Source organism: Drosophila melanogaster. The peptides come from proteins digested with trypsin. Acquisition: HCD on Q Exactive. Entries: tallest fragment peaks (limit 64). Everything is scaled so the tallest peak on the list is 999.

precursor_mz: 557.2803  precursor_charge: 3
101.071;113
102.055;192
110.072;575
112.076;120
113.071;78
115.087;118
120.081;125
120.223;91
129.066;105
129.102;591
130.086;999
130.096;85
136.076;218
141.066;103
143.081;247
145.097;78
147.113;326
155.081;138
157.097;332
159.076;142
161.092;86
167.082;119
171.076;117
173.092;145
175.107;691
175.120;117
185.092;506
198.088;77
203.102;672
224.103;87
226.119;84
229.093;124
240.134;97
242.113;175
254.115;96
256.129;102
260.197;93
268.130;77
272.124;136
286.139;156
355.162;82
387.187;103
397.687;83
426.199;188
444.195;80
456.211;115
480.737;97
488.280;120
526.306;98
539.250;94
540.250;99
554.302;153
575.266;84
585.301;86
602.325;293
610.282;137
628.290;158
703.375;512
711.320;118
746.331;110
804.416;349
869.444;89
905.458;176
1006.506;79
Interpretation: TTTTSTATTTTNNNIK
Assignment confidence: firm, 99%
Molecular formula: C66H116N20O30
Matched intensity: 53%
Backbone bonds with an ion: 9 of 15
Annotation:
ion	m/z
y(1)	147.113
y(2)	260.197
y(4)	488.280
y(5)	602.325
y(6)	703.375
y(7)	804.416
y(8)	905.458
y(9)	1006.506
b(2)	203.102
y(1)-H2O	129.102
y(1)-NH3	130.086
y(5)-NH3	585.301
b(2)-H2O	185.092
b(3)-H2O	286.139
b(4)-H2O	387.187
b(6)-H2O	575.266
a(2)	175.107
TA-CO internal	145.097
TA-H2O internal	155.081
TA internal	173.092
NN internal	229.093